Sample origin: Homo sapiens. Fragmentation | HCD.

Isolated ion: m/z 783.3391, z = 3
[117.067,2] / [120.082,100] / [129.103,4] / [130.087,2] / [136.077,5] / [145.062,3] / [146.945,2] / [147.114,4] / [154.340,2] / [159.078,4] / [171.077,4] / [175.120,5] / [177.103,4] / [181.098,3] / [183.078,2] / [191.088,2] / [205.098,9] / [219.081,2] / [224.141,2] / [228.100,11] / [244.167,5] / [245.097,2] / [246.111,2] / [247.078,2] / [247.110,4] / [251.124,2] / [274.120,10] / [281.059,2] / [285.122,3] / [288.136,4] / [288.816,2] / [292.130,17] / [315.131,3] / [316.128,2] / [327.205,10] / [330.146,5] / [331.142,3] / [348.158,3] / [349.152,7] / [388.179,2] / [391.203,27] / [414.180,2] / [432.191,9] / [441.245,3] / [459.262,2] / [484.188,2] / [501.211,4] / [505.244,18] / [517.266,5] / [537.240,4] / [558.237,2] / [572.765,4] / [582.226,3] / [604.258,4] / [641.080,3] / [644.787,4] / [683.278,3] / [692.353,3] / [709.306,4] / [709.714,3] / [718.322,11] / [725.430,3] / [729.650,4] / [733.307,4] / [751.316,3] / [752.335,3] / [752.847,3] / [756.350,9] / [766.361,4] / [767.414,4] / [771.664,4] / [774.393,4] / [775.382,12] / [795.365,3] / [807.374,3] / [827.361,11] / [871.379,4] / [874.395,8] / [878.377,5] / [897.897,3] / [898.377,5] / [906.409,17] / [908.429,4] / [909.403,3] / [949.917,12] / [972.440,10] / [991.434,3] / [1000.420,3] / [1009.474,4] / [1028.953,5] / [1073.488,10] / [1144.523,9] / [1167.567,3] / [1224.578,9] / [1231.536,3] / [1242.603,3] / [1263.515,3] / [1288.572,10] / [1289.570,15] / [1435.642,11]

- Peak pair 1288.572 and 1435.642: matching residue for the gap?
  A gap of 147.070 fits phenylalanine (F), residue mass 147.068.

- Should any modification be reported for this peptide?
  Yes, namely oxidation on M22.

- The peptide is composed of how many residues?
  23 residues long.

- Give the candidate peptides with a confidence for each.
  SGFGTSGTSMFGSATTDNHNPM[+15.9949]K
Conf.: 0.99
Runners-up: none in contention

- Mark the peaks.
  y1 147.114
y3 391.203
y4 505.244
y6 756.350
y7 871.379
y8 972.440
y9 1073.488
y10 1144.523
y10++ 572.765
y11 1231.536
y12 1288.572
y12++ 644.787
y13 1435.642
y13++ 718.322
y15++ 827.361
y17++ 906.409
y18++ 949.917
y19++ 1000.420
y20++ 1028.953
b2 145.062
b3 292.130
b4 349.152
b6 537.240
y1-H2O 129.103
y1-NH3 130.087
y3-CH4SO 327.205
y4-CH4SO 441.245
y6-CH4SO 692.353
y8-CH4SO 908.429
y9-CH4SO 1009.474
y13-H2O++ 709.306
y15-CH4SO++ 795.365
y17-CH4SO++ 874.395
y17-NH3++ 897.897
y19-H2O++ 991.434
b3-H2O 274.120
b4-H2O 331.142
b5-H2O 432.191
a2 117.067
internal-GT 159.078
internal-GF-CO 177.103
internal-SM-CO 191.088
internal-GF 205.098
internal-SM 219.081
internal-GTS-H2O 228.100
internal-PM[+15.9949] 245.097
internal-GTS 246.111
imm(F) 120.082
y12 isotope 1289.570

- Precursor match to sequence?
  +4.7 ppm, based on a calculated m/z of 783.3354.

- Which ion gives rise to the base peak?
  Peak at m/z 120.082, assigned imm(F): the immonium ion of phenylalanine.

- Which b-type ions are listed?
  b2, b3, b4 and b6.